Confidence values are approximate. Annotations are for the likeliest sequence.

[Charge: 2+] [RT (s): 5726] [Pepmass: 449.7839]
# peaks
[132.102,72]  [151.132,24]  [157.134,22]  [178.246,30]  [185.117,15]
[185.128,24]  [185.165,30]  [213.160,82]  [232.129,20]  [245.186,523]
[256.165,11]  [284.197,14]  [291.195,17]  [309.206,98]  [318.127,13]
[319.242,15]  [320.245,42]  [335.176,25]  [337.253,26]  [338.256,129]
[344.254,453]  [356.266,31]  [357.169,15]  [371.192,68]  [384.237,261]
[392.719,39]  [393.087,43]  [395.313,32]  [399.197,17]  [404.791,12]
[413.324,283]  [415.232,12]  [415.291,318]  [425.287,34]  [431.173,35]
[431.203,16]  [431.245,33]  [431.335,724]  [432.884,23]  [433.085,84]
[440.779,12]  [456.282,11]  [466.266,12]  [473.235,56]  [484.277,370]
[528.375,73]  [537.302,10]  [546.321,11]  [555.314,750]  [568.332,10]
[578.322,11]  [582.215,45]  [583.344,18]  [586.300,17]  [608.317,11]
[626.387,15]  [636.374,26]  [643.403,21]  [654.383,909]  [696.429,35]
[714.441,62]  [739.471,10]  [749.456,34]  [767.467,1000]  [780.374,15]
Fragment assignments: 132.102 (y1), 245.186 (y2), 344.254 (y3), 415.291 (y4), 528.375 (y5), 643.403 (y6), 714.441 (y7), 185.128 (b2), 256.165 (b3), 371.192 (b4), 484.277 (b5), 555.314 (b6), 654.383 (b7), 767.467 (b8), 696.429 (y7-H2O), 466.266 (b5-H2O), 537.302 (b6-H2O), 636.374 (b7-H2O), 749.456 (b8-H2O), 157.134 (a2), 456.282 (a5), 626.387 (a7), 739.471 (a8), 440.779 (prec-H2O^2), 185.165 (int(VL-CO)), 213.160 (int(VL)), 284.197 (int(LAV))
Call: ALADLAVLL
Posterior probability: 99%
Mods: none; Intensity explained: 68%; Cleavages seen: 7 of 8; Protein match: Leukotriene B4 receptor 1 (LTB4R, Q15722); Location: 61-69; Residues whose order the peaks leave open: A1-L2

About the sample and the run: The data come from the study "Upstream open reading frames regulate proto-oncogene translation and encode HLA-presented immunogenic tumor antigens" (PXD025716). Species of origin: Homo sapiens. The sample: material: CD34-enriched hematopoietic progenitor cells from mobilized blood; clinical group: benign (no hematological malignancy); extract: HLA class I peptides (W6/32 immunoaffinity); method: nano-LC-MS/MS, Orbitrap Fusion Lumos, CID, positive. Data were acquired on peptides that had not been treated with a protease. Dissociation method: CID.